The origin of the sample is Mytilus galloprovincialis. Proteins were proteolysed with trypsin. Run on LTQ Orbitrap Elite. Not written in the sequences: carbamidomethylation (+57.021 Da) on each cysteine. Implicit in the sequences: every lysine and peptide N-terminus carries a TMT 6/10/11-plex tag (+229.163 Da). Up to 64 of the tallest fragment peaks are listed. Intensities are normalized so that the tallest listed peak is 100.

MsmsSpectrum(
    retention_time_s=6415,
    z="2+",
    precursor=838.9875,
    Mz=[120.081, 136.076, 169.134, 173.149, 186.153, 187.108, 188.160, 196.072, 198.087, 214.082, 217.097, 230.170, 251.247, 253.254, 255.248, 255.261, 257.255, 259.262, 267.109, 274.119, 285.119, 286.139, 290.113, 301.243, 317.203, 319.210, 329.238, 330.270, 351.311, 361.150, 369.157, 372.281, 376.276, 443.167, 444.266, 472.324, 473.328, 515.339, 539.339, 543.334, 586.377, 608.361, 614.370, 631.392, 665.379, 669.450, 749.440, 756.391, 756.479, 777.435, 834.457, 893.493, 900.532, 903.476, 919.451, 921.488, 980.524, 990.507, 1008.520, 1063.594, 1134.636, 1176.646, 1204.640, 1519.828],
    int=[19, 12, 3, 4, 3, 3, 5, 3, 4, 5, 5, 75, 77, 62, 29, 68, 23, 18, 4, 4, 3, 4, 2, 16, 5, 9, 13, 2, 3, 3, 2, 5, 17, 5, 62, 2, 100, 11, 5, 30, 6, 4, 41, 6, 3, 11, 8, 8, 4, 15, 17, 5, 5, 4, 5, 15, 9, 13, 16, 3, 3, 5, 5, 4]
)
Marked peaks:
m/z 376.276: y1
m/z 473.328: y2
m/z 669.450: y4
m/z 756.479: y5
m/z 900.532: y7
m/z 1063.594: y8
m/z 1134.636: y9
m/z 329.238: b1
m/z 444.266: b2
m/z 543.334: b3
m/z 614.370: b4
m/z 777.435: b5
m/z 834.457: b6
m/z 921.488: b7
m/z 1008.520: b8
m/z 1204.640: b10
m/z 903.476: b7-H2O
m/z 990.507: b8-H2O
m/z 301.243: a1
m/z 515.339: a3
m/z 586.377: a4
m/z 749.440: a5
m/z 893.493: a7
m/z 980.524: a8
m/z 1176.646: a10
m/z 286.139: int DVA
m/z 136.076: imm. Y
m/z 230.170: whole tag
Suggested sequence: VDVAYGSSPVPK
Est. probability: 0.99
Runners-up: none close
Modified residues: only the fixed ones
Chemical formula: C71[13C]8H127N15[15N]2O22
Theoretical neutral mass: 1675.9551 Da
Precursor mass error: +3.2 ppm
Share of listed intensity explained: 56%
Backbone bonds with an ion: 10 of 11
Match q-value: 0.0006
Observed mass: 1675.960 Da
Order not shown by the fragments: P9-V10